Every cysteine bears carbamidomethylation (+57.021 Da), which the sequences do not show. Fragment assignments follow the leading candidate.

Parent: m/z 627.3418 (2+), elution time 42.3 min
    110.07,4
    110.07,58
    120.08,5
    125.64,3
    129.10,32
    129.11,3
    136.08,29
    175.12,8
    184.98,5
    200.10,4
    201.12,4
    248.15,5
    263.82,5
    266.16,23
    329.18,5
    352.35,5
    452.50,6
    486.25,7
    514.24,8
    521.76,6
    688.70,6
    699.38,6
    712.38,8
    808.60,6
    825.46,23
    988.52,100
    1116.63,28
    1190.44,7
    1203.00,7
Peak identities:
| m/z | ion |
|---|---|
| 110.07 | imm H |
| 120.08 | imm F |
| 136.08 | imm Y |
| 175.12 | y1 |
| 248.15 | b2-H2O |
| 266.16 | b2 |
| 486.25 | y7-NH3++ |
| 712.38 | y5 |
| 825.46 | y6 |
| 988.52 | y7 |
| 1116.63 | y8 |
Sequence: HKYLINFYR
Reliability: almost certain
Intensity explained: 71%
From protein: Testis-specific serine/threonine-protein kinase 4 (TSSK4, Q6SA08)
Protein positions: 82-90
Measured neutral mass: 1252.669 Da

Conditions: The sample is from Homo sapiens. The sample was digested using trypsin. The fragmentation method was HCD.